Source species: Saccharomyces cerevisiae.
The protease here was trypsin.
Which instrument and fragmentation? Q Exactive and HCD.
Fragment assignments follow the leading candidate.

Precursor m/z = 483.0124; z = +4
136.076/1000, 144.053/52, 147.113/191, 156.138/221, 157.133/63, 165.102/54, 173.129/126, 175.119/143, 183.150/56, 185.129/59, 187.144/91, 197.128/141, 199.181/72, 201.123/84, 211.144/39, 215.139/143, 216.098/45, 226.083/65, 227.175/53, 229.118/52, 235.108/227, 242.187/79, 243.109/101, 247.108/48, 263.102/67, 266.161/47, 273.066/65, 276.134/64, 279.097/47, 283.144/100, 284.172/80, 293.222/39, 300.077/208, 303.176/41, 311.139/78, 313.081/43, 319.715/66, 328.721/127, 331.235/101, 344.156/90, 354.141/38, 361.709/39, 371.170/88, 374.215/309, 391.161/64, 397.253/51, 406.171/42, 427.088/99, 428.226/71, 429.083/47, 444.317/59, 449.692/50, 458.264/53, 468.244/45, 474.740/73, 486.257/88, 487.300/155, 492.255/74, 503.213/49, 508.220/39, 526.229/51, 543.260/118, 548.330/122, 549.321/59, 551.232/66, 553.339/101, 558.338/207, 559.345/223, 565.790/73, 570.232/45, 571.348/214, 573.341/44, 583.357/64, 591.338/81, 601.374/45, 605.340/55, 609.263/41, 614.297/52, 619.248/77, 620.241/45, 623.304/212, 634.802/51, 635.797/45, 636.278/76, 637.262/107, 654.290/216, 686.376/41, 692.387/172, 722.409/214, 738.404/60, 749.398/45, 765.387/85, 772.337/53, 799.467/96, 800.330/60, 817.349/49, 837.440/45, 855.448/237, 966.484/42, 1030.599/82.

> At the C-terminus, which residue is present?
Lysine (K)

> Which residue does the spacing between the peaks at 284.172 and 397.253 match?
Here the gap is 113.081, a match for leucine or isoleucine (L/I) with its residue mass of 113.084.

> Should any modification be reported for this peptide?
No modifications to list.

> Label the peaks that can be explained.
147.113 (y1), 284.172 (y2), 397.253 (y3), 591.338 (y5), 692.387 (y6), 855.448 (y7), 428.226 (y7^2+), 492.255 (y8^2+), 565.790 (y9^2+), 623.304 (y10^2+), 242.187 (b2), 571.348 (b5), 799.467 (b7), 266.161 (y2-H2O), 837.440 (y7-H2O), 966.484 (y8-NH3), 614.297 (y10-H2O^2+), 553.339 (b5-H2O), 391.161 (internal DFQ), 458.264 (internal KLDT), 136.076 (imm. Y)

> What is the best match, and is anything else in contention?
LKLDTIDFQYTGHLHK
Match confidence: 0.99
Other candidates: n/a
Probably mixed in: ELYDIALK/2 at m/z 482.77, with 331.235 (y3), 444.317 (y4), 559.345 (y5), 722.409 (y6)